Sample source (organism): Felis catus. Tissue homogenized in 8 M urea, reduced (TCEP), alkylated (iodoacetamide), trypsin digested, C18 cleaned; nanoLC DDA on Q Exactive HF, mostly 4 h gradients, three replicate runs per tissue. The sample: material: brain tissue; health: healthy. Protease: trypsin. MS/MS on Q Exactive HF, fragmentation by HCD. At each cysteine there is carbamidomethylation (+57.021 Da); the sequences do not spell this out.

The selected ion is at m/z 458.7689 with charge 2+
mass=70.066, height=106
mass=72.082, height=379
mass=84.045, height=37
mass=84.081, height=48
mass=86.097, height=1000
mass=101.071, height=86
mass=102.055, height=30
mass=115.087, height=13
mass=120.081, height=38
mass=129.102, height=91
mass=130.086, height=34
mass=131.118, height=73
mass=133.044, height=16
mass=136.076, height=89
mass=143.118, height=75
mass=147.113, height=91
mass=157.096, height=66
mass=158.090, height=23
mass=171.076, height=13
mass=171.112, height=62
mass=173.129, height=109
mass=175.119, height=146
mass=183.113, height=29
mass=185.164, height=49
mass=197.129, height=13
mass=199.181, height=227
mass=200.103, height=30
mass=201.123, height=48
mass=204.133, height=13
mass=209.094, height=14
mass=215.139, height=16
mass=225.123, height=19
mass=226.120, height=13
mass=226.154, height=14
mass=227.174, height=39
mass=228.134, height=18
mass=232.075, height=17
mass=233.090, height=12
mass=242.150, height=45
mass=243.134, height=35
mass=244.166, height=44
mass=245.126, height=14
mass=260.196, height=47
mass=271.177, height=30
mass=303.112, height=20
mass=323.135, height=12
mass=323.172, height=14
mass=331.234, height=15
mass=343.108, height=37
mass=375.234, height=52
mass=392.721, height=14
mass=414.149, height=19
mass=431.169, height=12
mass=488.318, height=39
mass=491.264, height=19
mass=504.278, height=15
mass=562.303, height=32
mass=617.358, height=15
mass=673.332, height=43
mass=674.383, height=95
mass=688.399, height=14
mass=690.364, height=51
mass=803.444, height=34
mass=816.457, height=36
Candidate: LIQACALK (0.99)
Precursor error: +2.3 ppm; Share of listed intensity explained: 51%; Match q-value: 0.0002; Organism: Felis catus; Measured neutral mass: 915.523 Da
Fragment annotation: 86.10: imm L/I; 199.18: a2; 129.10: y1-H2O; 147.11: y1; 101.07: imm Q; 690.36: y6; 84.08: imm K-NH3; 260.20: y2; 242.15: internal IQ; 673.33: y6-NH3; 227.17: b2; 84.05: imm Q-NH3; 803.44: y7; 130.09: y1-NH3; 562.30: y5; 200.10: internal QA; 303.11: internal ACA; 491.26: y4; 232.08: internal AC; 133.04: imm C(cam); 331.23: y3; 431.17: internal QACA